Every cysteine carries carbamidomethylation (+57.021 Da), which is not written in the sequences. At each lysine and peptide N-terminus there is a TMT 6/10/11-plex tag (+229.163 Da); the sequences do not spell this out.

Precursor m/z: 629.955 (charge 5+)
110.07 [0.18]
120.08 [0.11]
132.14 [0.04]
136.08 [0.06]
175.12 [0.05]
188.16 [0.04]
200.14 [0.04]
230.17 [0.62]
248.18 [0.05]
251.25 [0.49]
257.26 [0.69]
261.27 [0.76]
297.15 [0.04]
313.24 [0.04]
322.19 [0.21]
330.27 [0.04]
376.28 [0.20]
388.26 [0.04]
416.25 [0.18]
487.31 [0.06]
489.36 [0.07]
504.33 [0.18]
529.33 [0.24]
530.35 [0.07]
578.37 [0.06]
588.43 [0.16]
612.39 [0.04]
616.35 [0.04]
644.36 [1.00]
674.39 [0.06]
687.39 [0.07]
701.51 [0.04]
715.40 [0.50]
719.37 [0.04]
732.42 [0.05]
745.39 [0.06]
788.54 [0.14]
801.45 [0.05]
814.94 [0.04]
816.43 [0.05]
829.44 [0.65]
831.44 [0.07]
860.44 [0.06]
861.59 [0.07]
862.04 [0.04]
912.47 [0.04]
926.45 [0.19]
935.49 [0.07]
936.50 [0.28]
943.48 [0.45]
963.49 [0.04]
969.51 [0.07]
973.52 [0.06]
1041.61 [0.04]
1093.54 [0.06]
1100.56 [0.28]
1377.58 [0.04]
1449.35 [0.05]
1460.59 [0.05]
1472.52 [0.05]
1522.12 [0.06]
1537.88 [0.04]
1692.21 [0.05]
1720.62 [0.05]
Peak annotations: 376.28 -> y1; 504.33 -> y2; 861.59 -> y3; 416.25 -> b1; 529.33 -> b2; 644.36 -> b3; 715.40 -> b4; 829.44 -> b5; 943.48 -> b6; 936.50 -> b12^2+; 487.31 -> y2-17; 926.45 -> b6-17; 388.26 -> a1; 801.45 -> a5; 616.35 -> int. EKE; 110.07 -> imm. H; 120.08 -> imm. F; 230.17 -> cleaved tag
Possible sequences:
* WLDANNLAEKEEFEHKQK (0.99)
Elemental formula: C131[13C]16H229N31[15N]4O40
Calculated monoisotopic mass: 3144.7379 Da
Share of listed intensity explained: 52%
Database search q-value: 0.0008
Observed mass: 3144.739 Da

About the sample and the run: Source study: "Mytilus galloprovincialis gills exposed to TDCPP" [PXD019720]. This sample is of Mytilus galloprovincialis origin. The sample: run type: fraction series; material: gills; mixed conditions: control, solvent control (acetone) and TDCPP 10 µg/L at 7 and 28 days; extract: high pH reversed-phase peptide fraction; fraction: fraction 5. enzyme=trypsin. The mass spectrometer was LTQ Orbitrap Elite.